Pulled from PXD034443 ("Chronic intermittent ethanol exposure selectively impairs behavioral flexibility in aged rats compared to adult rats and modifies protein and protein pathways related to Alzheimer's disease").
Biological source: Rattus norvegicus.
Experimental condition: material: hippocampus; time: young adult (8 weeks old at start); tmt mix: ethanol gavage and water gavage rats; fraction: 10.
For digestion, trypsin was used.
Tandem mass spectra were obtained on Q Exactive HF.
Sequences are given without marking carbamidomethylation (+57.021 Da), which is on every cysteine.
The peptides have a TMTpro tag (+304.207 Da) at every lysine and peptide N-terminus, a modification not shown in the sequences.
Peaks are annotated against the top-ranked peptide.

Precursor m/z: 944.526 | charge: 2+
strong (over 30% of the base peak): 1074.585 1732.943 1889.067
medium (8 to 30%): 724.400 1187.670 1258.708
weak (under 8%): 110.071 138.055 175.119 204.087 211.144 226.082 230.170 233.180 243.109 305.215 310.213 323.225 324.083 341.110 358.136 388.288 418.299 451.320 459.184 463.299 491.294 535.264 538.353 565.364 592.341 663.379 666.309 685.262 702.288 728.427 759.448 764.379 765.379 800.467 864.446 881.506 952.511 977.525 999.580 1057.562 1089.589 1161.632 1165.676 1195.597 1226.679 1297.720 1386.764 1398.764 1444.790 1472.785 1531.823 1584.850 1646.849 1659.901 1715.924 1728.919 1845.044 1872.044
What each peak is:
451.320,y1+
565.364,y2+
728.427,y3+
999.580,y6+
491.294,b1+
592.341,b2+
663.379,b3+
1089.589,b7+
463.299,a1+
305.215,whole tag
Proposed sequence: WTAPESLAYNK (confidence 90%)
Modifications: only the fixed ones; Elemental formula: C75[13C]14H136N16[15N]4O24; Calculated monoisotopic mass: 1887.0387 Da; Matched intensity: 9%; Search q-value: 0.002; Order not shown by the fragments: P4-E5, S6-L7